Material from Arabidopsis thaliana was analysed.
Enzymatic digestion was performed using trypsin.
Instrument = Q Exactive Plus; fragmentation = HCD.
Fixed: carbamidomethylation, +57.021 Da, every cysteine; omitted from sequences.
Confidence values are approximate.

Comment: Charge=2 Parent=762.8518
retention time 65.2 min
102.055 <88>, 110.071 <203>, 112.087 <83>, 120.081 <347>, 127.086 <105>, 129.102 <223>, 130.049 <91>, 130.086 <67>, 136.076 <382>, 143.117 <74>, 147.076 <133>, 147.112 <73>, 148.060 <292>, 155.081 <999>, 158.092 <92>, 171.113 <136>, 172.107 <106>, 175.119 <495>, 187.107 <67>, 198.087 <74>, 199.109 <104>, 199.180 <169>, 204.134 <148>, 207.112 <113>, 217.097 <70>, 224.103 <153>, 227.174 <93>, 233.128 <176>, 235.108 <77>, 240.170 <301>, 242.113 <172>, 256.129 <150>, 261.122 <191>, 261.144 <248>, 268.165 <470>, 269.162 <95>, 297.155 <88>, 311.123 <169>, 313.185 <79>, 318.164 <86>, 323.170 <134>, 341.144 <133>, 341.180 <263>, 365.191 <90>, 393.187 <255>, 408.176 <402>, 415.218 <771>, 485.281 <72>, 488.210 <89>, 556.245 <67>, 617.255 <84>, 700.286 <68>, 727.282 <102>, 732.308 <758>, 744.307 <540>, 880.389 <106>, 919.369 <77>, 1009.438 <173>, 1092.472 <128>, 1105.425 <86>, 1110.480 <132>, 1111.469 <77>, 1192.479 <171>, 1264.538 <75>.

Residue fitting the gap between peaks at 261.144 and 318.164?
The distance between the peaks is 57.020, which fits the residue mass of glycine (G), 57.021.

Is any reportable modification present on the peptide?
Nope.

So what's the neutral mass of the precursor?
It comes to 1523.689 Da, via (m/z − 1.00728) × 2.

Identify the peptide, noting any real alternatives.
* TPGHPENFETPGIE | confident

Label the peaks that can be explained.
415.218 y4
268.165 int. PGI
120.081 imm(F)
148.060 y1
393.187 b4
261.144 y2
110.071 imm(H)
1009.438 b9
256.129 b3
171.113 a2
341.144 int. PEN
1110.480 b10
1092.472 b10-H2O
880.389 b8
199.109 b2
130.049 y1-H2O
365.191 a4
488.210 int. PENF
102.055 imm(E)
318.164 y3
617.255 int. PENFE

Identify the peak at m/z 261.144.
At m/z 261.144 the ion is y2, which denotes the last 2 residues (IE), charge 1+.